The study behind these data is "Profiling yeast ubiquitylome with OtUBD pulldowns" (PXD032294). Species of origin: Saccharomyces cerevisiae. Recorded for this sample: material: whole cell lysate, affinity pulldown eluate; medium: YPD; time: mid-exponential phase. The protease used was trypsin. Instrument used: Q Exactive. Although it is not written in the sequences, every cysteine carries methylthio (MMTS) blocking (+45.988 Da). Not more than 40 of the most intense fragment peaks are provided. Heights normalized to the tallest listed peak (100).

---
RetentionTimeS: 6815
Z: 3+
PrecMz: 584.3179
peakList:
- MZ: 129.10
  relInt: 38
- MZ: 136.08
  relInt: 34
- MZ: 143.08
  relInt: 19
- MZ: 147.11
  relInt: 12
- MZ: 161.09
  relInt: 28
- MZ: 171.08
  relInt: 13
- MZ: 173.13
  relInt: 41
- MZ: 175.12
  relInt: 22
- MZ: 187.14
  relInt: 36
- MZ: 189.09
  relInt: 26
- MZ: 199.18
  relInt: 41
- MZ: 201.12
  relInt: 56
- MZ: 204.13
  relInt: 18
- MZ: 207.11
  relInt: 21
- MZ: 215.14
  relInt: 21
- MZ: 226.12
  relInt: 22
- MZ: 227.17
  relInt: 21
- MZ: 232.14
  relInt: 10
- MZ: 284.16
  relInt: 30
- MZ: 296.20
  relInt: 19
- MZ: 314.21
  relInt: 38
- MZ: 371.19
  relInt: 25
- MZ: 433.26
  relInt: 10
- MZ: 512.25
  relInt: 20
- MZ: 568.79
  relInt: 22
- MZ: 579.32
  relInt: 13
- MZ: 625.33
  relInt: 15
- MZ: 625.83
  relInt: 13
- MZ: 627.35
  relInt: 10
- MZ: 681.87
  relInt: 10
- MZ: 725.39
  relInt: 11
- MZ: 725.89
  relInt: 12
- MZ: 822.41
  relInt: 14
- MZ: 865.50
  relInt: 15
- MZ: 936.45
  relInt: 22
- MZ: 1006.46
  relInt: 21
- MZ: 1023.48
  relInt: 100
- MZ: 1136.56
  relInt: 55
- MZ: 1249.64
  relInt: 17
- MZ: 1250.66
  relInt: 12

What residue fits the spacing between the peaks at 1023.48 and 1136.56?
Peak-to-peak difference 113.08; matches leucine or isoleucine (L/I), residue mass 113.08.

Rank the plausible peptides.
STISIIISNNEEKFR - high

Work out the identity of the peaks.
175.12: y1 | 579.32: y4 | 822.41: y6 | 936.45: y7 | 1023.48: y8 | 512.25: y8^2+ | 1136.56: y9 | 568.79: y9^2+ | 625.33: y10^2+ | 681.87: y11^2+ | 725.39: y12^2+ | 189.09: b2 | 433.26: y3-NH3 | 1006.46: y8-NH3 | 171.08: b2-H2O | 284.16: b3-H2O | 371.19: b4-H2O | 161.09: a2 | 173.13: int. IS-CO | 187.14: int. TI-CO | 199.18: int. II-CO | 201.12: int. IS | 215.14: int. TI | 227.17: int. II | 296.20: int. ISI-H2O | 314.21: int. ISI | 725.89: y12^2+ M+1

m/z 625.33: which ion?
You are looking at y10^2+ at m/z 625.33, which corresponds to the last 10 residues (IISNNEEKFR), charge 2+.